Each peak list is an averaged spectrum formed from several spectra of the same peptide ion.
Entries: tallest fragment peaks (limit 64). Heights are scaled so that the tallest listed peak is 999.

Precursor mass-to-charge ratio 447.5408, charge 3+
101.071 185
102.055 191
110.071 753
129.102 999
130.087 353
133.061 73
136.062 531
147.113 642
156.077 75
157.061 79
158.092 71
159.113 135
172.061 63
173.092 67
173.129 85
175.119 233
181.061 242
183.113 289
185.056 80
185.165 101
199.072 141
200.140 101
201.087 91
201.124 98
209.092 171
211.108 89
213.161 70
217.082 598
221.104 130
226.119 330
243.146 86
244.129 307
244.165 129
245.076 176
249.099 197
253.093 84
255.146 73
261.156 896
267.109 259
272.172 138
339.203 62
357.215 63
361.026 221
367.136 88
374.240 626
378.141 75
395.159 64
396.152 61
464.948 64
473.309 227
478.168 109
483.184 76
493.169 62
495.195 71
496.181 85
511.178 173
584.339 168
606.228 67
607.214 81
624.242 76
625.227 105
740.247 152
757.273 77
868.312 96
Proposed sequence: DEEHNN[Deamidated]QVLNK
How sure: medium, 80%
Also possible: DEEHN[Deamidated]NQVLNK - very low, 20%
Localization is not certain.
Protein match: Malate synthase A (aceB, P08997) | Taxon: Escherichia coli
Identified fragments (first sequence):
101.071 185 imm(Q)
102.055 191 imm(E)
110.071 753 imm(H)
129.102 999 y1-H2O
130.087 353 y1-NH3
133.061 73 n/a
136.062 531 n/a
147.113 642 y1
156.077 75 n/a
157.061 79 n/a
158.092 71 n/a
159.113 135 n/a
172.061 63 n/a
173.092 67 n/a
173.129 85 n/a
175.119 233 n/a
181.061 242 n/a
183.113 289 n/a
185.056 80 n/a
185.165 101 internal VL-CO
199.072 141 n/a
200.140 101 n/a
201.087 91 n/a
201.124 98 n/a
209.092 171 n/a
211.108 89 n/a
213.161 70 internal VL
217.082 598 a2
221.104 130 n/a
226.119 330 n/a
243.146 86 y2-H2O
244.129 307 y2-NH3
244.165 129 n/a
245.076 176 b2
249.099 197 internal EH-H2O
253.093 84 n/a
255.146 73 n/a
261.156 896 y2
267.109 259 internal EH
272.172 138 n/a
339.203 62 n/a
357.215 63 y3-NH3
361.026 221 n/a
367.136 88 internal HNN[Deamidated]
374.240 626 y3
378.141 75 internal EEH-H2O
395.159 64 n/a
396.152 61 internal EEH
464.948 64 n/a
473.309 227 y4
478.168 109 n/a
483.184 76 a4
493.169 62 b4-H2O
495.195 71 internal HNN[Deamidated]Q
496.181 85 internal EHNN[Deamidated]
511.178 173 b4
584.339 168 y5-NH3
606.228 67 n/a
607.214 81 b5-H2O
624.242 76 n/a
625.227 105 b5
740.247 152 b6
757.273 77 n/a
868.312 96 b7

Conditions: The sample was obtained from Escherichia coli. Ion dissociation was performed by HCD.